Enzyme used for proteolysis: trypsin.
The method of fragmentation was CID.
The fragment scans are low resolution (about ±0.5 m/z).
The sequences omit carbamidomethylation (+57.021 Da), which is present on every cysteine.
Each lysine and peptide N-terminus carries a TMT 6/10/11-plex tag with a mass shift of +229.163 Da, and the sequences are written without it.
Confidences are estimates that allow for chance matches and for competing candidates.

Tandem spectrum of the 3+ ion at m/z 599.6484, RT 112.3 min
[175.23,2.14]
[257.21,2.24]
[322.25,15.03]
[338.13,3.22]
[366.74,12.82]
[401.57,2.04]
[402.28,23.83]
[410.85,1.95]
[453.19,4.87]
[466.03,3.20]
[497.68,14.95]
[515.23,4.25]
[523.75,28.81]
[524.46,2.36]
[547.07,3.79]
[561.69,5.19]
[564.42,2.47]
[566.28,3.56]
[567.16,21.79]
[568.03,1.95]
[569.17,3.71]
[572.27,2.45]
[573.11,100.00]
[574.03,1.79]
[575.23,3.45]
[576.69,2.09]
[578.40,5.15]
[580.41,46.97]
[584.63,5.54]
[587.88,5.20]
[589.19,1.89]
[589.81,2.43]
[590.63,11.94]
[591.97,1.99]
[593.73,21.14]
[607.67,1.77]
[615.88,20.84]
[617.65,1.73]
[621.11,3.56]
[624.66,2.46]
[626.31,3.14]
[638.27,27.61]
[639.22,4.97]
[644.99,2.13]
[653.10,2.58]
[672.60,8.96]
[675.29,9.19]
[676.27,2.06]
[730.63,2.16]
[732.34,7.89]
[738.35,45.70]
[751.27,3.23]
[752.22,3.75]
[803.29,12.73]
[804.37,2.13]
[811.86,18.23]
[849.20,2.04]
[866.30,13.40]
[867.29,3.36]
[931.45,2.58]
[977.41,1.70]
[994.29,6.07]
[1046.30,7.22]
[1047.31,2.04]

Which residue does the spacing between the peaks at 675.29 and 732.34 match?
Between the peaks lies a gap of 57.05, matching glycine (G), for which the residue mass is 57.02.

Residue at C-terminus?
Residue: arginine (R).

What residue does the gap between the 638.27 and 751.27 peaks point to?
Gap: 113.00 | Match: leucine or isoleucine (L/I) | Residue mass: 113.08

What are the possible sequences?
1. LGFQGAQDLANMFR (secure, 99%)

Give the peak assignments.
mz,ion
322.25,y2
366.74,b5^2
402.28,b6^2
453.19,y3
497.68,y8^2
523.75,b8^2
561.69,y10^2
567.16,y4
568.03,y4+i
580.41,b9^2
593.73,precursor-H2O^3
615.88,b10^2
638.27,y5
639.22,y5+i
672.60,b11^2
675.29,b4
676.27,b4+i
732.34,b5
738.35,b12^2
751.27,y6
803.29,b6
804.37,b6+i
811.86,b13^2
866.30,y7
867.29,y7+i
931.45,b7
994.29,y8
1046.30,b8
1047.31,b8+i

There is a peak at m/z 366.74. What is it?
The ion at m/z 366.74 is b5^2, corresponding to the first 5 residues (LGFQG), charge 2+.

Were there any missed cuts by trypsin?
No, none.

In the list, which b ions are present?
b4, b5, b6, b7, b8, b9, b10, b11, b12 and b13.